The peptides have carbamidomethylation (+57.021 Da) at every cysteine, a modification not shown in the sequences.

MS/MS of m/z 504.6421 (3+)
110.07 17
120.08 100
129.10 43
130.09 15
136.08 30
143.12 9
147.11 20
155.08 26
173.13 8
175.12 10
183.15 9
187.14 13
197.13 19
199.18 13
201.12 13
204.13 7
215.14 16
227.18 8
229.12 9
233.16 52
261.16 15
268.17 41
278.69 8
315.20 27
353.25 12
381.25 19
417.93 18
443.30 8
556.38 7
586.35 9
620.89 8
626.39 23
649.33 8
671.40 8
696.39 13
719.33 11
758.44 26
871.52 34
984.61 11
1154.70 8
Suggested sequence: IFPGLILSDIKPAK (99%)
PTMs: none; Calculated mass: 1510.9123 Da; Share of listed intensity explained: 73%; Bonds covered: 10 of 13; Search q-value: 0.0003; Precursor neutral mass: 1510.904 Da
Labelled peaks: 120.08 (immonium F), 129.10 (y1-H2O), 130.09 (y1-NH3), 147.11 (y1), 155.08 (internal PG), 199.18 (internal LI-CO), 201.12 (y2-NH3), 227.18 (internal LI), 229.12 (internal DI), 233.16 (a2), 261.16 (b2), 268.17 (internal PGL), 278.69 (y5²⁺), 315.20 (y3), 381.25 (internal PGLI), 417.93 (y12³⁺), 443.30 (y4), 556.38 (y5), 626.39 (y12²⁺), 671.40 (y6), 758.44 (y7), 871.52 (y8), 984.61 (y9), 1154.70 (y11)

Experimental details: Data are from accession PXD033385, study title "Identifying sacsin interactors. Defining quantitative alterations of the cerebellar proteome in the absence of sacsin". Organisms in this study: Homo sapiens and Mus musculus. Sample details: strain: C57BL/6; material: cerebellum; genotype: Sacs knockout; extract: whole tissue lysate (8 M urea); method: Orbitrap Exploris 480. Digestion: trypsin. The peptide ions were fragmented by HCD.